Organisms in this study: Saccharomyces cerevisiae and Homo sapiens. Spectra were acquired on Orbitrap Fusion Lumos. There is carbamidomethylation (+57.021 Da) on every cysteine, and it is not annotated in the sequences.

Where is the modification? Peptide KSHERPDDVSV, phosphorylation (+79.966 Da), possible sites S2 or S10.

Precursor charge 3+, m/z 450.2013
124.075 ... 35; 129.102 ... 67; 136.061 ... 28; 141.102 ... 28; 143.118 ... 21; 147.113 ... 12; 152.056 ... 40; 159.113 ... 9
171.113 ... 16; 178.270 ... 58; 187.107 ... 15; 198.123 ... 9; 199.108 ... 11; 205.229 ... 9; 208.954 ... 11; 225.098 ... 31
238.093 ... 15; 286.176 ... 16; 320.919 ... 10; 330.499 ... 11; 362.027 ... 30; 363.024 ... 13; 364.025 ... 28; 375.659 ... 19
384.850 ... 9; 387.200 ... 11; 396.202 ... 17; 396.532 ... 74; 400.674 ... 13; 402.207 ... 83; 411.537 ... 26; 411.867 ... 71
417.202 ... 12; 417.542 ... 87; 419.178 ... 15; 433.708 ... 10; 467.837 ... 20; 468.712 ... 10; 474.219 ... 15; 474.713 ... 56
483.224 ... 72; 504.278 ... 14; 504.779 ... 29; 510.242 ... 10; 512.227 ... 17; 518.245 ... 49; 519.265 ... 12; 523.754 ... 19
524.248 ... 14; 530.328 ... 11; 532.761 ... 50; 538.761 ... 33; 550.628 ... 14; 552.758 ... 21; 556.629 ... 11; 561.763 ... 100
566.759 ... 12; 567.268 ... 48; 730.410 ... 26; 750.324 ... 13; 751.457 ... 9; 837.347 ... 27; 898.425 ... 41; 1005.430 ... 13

On the basis of b8²⁺ at 483.224 and b9²⁺ at 532.761, the site that fits is S10, not S2. KSHERPDDVS[Phospho]V, modified at S10.

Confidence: high, 99%
Fragment annotation:
483.224  b8²⁺
532.761  b9²⁺
187.107  y2-H3PO4
286.176  y3-H3PO4
898.425  y8-H3PO4
518.245  y9-H3PO4²⁺
561.763  y10-H3PO4²⁺
198.123  b2-H2O
199.108  b2-NH3
417.202  b7-NH3²⁺
474.219  b8-H2O²⁺
474.713  b8-NH3²⁺
523.754  b9-H2O²⁺
524.248  b9-NH3²⁺
567.268  b10-H3PO4²⁺
417.542  precursor-H3PO4³⁺
510.242  internal SHER